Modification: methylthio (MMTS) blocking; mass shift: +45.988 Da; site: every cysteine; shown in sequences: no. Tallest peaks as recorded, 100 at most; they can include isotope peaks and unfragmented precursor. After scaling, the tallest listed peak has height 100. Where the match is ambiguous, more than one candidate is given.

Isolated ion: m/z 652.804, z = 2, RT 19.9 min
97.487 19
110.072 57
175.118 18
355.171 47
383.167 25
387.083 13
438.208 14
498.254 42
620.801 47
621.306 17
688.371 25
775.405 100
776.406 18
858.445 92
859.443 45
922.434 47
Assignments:
mz,ion
175.118,y(1) +R
688.371,y(6)
775.405,y(7) +S
922.434,y(8) +M[Oxidation]
383.167,b(4)
858.445,y(8)-CH4SO
355.171,a(4)
620.801,prec-CH4SO^2+
110.072,H immonium
621.306,prec-CH4SO^2+ iso1
776.406,y(7) iso1
859.443,y(8)-CH4SO iso1
Sequences that fit: {"SSAHM[Oxidation]SSNAIQR": "90%"}
Modified residues: oxidation on M5; Formula: C50H85N19O20S; Theoretical neutral mass: 1303.5939 Da; Share of listed intensity explained: 86%; Cleavages seen: 4 of 11; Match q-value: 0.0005; Measured neutral mass: 1303.593 Da; Residues the ladder does not order: S1-H4, S7-Q11

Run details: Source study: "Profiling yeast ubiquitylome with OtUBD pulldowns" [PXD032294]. This sample is of Saccharomyces cerevisiae origin. Digestion: trypsin. MS used: Q Exactive.